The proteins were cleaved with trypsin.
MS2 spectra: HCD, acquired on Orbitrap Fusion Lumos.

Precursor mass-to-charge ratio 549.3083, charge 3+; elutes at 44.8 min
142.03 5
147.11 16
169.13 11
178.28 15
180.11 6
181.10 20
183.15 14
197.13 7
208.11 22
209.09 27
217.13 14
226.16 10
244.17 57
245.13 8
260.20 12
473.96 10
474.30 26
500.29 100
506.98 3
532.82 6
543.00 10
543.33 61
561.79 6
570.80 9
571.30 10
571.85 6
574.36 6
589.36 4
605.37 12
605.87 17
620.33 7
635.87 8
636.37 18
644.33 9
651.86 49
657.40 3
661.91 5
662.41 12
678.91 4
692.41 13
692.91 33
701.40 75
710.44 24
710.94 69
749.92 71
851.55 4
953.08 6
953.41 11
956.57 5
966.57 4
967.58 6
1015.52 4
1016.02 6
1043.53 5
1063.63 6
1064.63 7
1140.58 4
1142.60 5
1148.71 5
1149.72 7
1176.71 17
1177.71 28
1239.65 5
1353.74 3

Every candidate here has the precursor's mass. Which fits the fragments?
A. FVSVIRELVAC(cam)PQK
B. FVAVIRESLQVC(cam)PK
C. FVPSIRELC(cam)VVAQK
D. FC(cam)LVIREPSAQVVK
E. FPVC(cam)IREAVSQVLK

(E)
Count of matched b and y ions: 2 for A, 3 for B, 3 for C, 3 for D and 10 for E.

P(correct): 0.99
Labelled peaks:
147.11  y1
217.13  a2
244.17  y4++
245.13  b2
260.20  y2
500.29  y13+++
571.30  b10-H2O++
571.85  y10++
574.36  y5
644.33  b11++
651.86  y11++
701.40  y12++
749.92  y13++